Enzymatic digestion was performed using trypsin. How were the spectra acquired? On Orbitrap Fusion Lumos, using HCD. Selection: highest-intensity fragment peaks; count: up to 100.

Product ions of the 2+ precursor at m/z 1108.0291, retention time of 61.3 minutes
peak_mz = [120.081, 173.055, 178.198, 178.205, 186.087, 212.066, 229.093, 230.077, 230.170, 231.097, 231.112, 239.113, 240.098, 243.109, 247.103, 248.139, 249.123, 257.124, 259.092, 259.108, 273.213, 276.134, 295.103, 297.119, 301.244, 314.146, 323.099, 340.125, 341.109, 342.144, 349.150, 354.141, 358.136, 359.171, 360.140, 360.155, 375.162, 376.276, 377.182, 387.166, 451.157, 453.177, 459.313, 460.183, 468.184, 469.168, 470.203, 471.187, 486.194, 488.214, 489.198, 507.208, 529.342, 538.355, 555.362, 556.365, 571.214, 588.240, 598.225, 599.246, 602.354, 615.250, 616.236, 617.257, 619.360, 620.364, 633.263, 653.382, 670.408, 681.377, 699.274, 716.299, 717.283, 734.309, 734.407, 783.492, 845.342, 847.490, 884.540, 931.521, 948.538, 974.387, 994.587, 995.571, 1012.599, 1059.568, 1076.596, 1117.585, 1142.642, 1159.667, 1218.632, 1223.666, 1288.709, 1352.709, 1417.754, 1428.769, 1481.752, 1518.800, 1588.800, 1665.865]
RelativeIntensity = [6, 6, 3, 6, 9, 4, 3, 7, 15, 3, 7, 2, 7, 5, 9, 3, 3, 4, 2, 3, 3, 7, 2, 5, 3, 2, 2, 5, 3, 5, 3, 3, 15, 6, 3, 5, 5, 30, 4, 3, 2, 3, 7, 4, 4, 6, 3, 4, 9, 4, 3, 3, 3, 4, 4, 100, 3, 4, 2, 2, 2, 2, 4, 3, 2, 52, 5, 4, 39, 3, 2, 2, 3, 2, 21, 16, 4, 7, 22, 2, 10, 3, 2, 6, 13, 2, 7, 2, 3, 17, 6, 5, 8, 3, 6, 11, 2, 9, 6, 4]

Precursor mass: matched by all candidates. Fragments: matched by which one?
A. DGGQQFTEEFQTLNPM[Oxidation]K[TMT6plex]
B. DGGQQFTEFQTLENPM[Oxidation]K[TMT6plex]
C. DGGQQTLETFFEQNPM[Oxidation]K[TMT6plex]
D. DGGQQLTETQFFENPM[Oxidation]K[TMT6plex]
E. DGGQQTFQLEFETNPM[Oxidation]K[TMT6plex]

A, which is DGGQQFTEEFQTLNPM[Oxidation]K[TMT6plex].

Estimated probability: 0.95
Marked peaks: 376.28 [y1] | 620.36 [y3] | 734.41 [y4] | 847.49 [y5] | 948.54 [y6] | 1076.60 [y7] | 1223.67 [y8] | 1352.71 [y9] | 1481.75 [y10] | 173.06 [b2] | 230.08 [b3] | 358.14 [b4] | 486.19 [b5] | 633.26 [b6] | 734.31 [b7] | 459.31 [y2-64] | 556.37 [y3-64] | 602.35 [y3-18] | 670.41 [y4-64] | 783.49 [y5-64] | 884.54 [y6-64] | 931.52 [y6-17] | 1012.60 [y7-64] | 1059.57 [y7-17] | 1159.67 [y8-64] | 1288.71 [y9-64] | 1417.75 [y10-64] | 1518.80 [y11-64] | 1665.87 [y12-64] | 212.07 [b3-18] | 340.13 [b4-18] | 341.11 [b4-17] | 468.18 [b5-18] | 469.17 [b5-17] | 615.25 [b6-18] | 616.24 [b6-17] | 716.30 [b7-18] | 717.28 [b7-17] | 845.34 [b8-18] | 974.39 [b9-18] | 243.11 [int GGQ] | 314.15 [int GQQ] | 359.17 [int QFT-18] | 360.14 [int TEE] | 377.18 [int QFT] | 507.21 [int FTEE] | 120.08 [imm. F] | 230.17 [whole tag]